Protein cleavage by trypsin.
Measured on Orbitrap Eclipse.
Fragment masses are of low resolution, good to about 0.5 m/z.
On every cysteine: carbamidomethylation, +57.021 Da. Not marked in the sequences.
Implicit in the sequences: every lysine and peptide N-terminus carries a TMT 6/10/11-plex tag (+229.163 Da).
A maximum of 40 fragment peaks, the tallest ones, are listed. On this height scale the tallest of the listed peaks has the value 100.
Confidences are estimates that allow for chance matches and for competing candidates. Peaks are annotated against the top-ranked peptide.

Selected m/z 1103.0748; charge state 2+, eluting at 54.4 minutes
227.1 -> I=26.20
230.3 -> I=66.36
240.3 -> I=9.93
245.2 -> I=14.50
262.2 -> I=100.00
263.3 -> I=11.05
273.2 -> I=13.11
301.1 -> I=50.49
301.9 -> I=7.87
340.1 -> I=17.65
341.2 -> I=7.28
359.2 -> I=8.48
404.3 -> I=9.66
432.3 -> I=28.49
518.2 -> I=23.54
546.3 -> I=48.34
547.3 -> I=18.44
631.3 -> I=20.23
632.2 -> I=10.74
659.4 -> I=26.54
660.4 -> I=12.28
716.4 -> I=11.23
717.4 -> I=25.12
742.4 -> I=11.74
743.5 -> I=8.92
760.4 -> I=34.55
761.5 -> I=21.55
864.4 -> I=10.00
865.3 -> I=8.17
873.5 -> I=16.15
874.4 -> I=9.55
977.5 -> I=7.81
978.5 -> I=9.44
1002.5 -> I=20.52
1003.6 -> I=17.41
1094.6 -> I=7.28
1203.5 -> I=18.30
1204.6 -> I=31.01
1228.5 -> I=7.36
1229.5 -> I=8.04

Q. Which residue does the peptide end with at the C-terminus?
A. Arginine [R].

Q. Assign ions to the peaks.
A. y2 +SR 262.2; y7 717.4; y8 +F 864.4; y9 +I 977.5; y11 +PE 1203.5; b1 +A 301.1; b2 +M 432.3; b3 +N 546.3; b4 +L 659.4; b5 +T 760.4; b6 +L 873.5; b7 +E 1002.5; b9 +PE 1228.5; y2-NH3 245.2; y3-H2O 359.2; b5-H2O 742.4; a1 273.2; a2 404.3; a3 518.2; b3 iso1 547.3; b4 iso1 660.4; b5 iso1 761.5; b6 iso1 874.4

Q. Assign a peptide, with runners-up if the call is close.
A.
1. AMNLTLEPEIFPAATDSR, confident

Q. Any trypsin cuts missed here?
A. No missed cleavages.

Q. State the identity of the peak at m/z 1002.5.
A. Peak at m/z 1002.5, assigned b7: the first 7 residues (AMNLTLE), charge 1+.

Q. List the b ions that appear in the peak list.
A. b1, b2, b3, b4, b5, b6, b7 and b9.